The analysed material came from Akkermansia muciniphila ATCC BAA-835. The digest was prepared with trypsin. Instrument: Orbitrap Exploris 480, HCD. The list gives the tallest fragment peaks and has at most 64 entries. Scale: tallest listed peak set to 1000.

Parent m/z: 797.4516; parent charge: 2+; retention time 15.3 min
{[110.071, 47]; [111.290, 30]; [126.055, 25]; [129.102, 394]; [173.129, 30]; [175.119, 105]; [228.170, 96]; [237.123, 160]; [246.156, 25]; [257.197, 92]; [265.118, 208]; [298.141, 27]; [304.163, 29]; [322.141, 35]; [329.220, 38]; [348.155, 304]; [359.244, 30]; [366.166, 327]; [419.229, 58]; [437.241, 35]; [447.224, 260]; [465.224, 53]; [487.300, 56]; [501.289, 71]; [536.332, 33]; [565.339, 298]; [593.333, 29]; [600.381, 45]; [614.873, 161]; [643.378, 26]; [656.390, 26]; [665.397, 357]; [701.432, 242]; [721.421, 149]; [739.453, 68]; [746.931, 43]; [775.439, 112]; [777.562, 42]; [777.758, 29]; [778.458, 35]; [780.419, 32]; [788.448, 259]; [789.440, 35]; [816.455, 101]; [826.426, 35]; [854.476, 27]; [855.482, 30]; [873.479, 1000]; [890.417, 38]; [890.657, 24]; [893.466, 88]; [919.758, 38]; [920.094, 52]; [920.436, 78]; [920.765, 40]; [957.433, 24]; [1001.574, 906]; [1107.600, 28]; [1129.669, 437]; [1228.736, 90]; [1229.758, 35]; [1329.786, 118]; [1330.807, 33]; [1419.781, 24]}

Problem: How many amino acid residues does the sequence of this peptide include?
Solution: Residue count: 15.

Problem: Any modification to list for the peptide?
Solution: None.

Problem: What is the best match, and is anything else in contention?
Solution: TYTVKKGDTLGAIAR [secure]

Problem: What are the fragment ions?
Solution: [(175.119, "y1"), (246.156, "y2"), (359.244, "y3"), (487.300, "y5"), (600.381, "y6"), (701.432, "y7"), (816.455, "y8"), (873.479, "y9"), (437.241, "y9++"), (1001.574, "y10"), (501.289, "y10++"), (1129.669, "y11"), (565.339, "y11++"), (1228.736, "y12"), (614.873, "y12++"), (1329.786, "y13"), (665.397, "y13++"), (746.931, "y14++"), (265.118, "b2"), (366.166, "b3"), (593.333, "b5"), (721.421, "b6"), (893.466, "b8"), (1107.600, "b10"), (1419.781, "b14"), (656.390, "y13-H2O++"), (348.155, "b3-H2O"), (447.224, "b4-H2O"), (237.123, "a2"), (788.448, "precursor-H2O++"), (228.170, "internal-VK"), (257.197, "internal-KK"), (329.220, "internal-TVK")]

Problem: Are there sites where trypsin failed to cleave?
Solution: Missed cleavages: 2; C-terminal to K5 and K6.

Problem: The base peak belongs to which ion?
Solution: The annotation at m/z 873.479 is y9, which stands for the last 9 residues (GDTLGAIAR), charge 1+.